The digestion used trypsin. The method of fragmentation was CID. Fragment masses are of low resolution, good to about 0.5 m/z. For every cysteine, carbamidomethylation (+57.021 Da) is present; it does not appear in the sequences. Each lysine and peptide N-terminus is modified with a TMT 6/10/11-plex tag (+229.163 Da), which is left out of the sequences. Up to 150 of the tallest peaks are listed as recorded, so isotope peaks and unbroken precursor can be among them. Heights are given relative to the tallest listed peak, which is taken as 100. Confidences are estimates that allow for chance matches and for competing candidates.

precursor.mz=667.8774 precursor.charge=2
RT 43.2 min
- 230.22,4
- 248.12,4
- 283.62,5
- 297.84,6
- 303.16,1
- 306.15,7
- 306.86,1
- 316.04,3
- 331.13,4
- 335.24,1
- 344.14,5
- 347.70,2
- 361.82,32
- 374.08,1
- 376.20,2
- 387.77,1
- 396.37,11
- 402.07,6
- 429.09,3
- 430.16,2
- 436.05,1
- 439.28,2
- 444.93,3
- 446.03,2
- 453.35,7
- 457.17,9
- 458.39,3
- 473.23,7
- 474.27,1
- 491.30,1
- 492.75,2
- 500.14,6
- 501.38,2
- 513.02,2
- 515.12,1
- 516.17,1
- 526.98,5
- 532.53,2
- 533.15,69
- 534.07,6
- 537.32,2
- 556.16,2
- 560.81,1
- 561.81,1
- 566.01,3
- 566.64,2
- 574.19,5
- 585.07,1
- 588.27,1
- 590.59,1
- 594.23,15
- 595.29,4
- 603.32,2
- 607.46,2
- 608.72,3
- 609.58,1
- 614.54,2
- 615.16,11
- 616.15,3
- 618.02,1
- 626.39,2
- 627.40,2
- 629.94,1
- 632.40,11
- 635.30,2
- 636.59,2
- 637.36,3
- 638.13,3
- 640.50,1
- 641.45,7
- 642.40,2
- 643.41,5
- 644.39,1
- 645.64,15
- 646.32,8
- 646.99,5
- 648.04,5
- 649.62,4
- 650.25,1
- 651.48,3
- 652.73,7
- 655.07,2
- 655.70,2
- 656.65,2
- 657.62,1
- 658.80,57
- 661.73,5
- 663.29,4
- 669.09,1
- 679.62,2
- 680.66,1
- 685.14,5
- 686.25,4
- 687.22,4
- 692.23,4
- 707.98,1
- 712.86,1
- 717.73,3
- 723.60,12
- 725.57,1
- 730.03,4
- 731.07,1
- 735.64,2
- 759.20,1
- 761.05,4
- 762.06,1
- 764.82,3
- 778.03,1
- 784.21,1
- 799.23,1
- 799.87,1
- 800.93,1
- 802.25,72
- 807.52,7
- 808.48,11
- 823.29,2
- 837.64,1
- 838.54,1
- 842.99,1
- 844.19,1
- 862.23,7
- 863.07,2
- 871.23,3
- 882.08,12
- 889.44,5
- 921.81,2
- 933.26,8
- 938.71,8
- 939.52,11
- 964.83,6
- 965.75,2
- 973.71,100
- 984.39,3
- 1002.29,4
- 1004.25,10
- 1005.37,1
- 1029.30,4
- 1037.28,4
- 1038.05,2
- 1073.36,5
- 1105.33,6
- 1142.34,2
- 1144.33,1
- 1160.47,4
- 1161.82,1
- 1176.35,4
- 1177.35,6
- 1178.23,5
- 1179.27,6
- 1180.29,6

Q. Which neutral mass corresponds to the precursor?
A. A neutral mass of 1333.740 Da follows from (m/z − 1.00728) × 2.

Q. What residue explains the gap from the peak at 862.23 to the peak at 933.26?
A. A difference of 71.03 is observed; it matches alanine (A), residue mass 71.04.

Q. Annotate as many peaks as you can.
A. 331.13 [b1], 402.07 [b2], 429.09 [y4-NH3], 473.23 [b3], 474.27 [b3 iso1], 533.15 [y5], 534.07 [y5 iso1], 556.16 [b4-H2O], 574.19 [b4], 658.80 [parent-H2O²⁺], 802.25 [b6], 862.23 [y8], 863.07 [y8 iso1], 871.23 [b7-H2O], 889.44 [b7], 933.26 [y9], 984.39 [b8-H2O], 1002.29 [b8], 1004.25 [y10], 1005.37 [y10 iso1], 1073.36 [b9], 1160.47 [b10]

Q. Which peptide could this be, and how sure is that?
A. TAATIDSLASR
Confidence in the match: near certain

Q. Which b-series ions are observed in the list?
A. b1, b2, b3, b4, b6, b7, b8, b9 and b10.

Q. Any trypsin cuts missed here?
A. No missed sites.

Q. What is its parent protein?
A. Mediator of RNA polymerase II transcription subunit 17 (Med17, Q8VCD5), residues 442 to 452.